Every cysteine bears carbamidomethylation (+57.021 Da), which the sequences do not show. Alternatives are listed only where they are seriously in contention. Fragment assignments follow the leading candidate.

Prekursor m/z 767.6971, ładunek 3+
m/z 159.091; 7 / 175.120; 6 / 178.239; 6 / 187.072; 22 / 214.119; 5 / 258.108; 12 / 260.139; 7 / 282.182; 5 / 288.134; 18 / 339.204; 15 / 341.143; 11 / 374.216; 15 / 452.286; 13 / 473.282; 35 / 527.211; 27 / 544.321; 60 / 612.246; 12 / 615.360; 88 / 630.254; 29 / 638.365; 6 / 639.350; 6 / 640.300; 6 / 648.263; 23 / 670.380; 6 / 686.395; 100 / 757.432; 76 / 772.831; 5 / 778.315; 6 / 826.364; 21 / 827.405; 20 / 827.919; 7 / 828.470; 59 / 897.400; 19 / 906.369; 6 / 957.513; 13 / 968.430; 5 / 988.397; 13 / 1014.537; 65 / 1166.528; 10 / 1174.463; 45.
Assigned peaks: Imm-W = 159.091, y1 = 175.120, internal GE = 187.072, internal AAA = 214.119, internal GEA = 258.108, a2 = 260.139, b2 = 288.134, y3 = 374.216, y4 = 473.282, internal PGGEGE = 527.211, y5 = 544.321, y6 = 615.360, b6-H2O = 630.254, b6 = 648.263, y7 = 686.395, y8 = 757.432, y18^2 = 827.405, y9 = 828.470, y10 = 957.513, b10 = 988.397, y11 = 1014.537, b12 = 1174.463
First choice: TWGSSEPGGEGELGEAAAAAVQAR, probability 99%
Cleavages seen: 14 of 23
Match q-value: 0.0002
From protein: Nuclear pore complex protein Nup160 (LOC113501404, A0A7E5WC87)
Position in protein: 439-462
Protein's organism: Trichoplusia ni
Neutral mass: 2300.069 Da
Order not fixed by the main ion series: T1-W2, G3-E6, P7-E10, G11-E12, Q22-A23

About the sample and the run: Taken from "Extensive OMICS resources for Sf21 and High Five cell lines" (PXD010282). Species listed for the study: Spodoptera frugiperda and Trichoplusia ni. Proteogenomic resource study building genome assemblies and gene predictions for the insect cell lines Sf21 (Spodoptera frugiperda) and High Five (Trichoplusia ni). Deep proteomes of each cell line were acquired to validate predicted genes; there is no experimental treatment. Sample details: strain: High Five; material: cells; extract: tryptic peptides, high pH reversed-phase prefractionated; method: MaxQuant Andromeda peak list, HCD FTMS. Proteins were proteolysed with trypsin. Where isotope peaks gave a fragment's charge, it was converted to its singly charged m/z.